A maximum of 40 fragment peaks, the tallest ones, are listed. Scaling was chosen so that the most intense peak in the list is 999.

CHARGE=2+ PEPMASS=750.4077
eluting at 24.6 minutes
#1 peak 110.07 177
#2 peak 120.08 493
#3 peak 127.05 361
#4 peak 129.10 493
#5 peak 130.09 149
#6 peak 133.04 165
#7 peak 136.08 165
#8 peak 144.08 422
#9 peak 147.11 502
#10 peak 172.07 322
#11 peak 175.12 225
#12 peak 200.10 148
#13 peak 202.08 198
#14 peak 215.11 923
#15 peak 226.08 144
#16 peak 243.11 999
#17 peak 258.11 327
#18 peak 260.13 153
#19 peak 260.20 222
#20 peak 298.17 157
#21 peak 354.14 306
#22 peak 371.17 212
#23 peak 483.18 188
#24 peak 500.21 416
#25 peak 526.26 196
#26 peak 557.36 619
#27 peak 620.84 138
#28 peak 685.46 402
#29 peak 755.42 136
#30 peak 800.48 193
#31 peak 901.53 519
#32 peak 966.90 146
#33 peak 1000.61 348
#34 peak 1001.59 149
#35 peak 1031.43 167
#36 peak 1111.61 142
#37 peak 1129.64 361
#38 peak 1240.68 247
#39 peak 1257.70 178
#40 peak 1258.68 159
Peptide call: [+57.0215]-NAQEVTDKPSLIK, probability 70%
Observed mass: 1498.801 Da
Matched peaks: {"243.11": "b2+", "215.11": "a2+", "557.36": "y5+", "901.53": "y8+", "147.11": "y1+", "129.10": "y1-H2O+", "144.08": "a1+", "500.21": "b4+", "685.46": "y6+", "1129.64": "y10+", "1000.61": "y9+", "258.11": "QE internal", "172.07": "b1+", "354.14": "b3-NH3+", "1240.68": "y11-NH3+", "260.20": "y2+", "371.17": "b3+", "800.48": "y7+", "483.18": "b4-NH3+", "1257.70": "y11+", "298.17": "PSL internal", "130.09": "y1-NH3+", "200.10": "AQ internal", "226.08": "b2-NH3+", "620.84": "y11-NH3++"}

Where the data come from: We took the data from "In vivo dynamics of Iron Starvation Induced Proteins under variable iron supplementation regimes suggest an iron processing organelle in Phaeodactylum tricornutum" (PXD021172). Biological source: Phaeodactylum tricornutum. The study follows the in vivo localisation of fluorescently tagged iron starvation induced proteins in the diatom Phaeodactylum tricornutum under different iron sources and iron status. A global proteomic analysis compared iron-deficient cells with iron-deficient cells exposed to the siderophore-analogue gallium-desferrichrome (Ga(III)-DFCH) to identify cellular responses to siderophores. The proteins underwent trypsin digestion. MS instrument: Q Exactive Plus.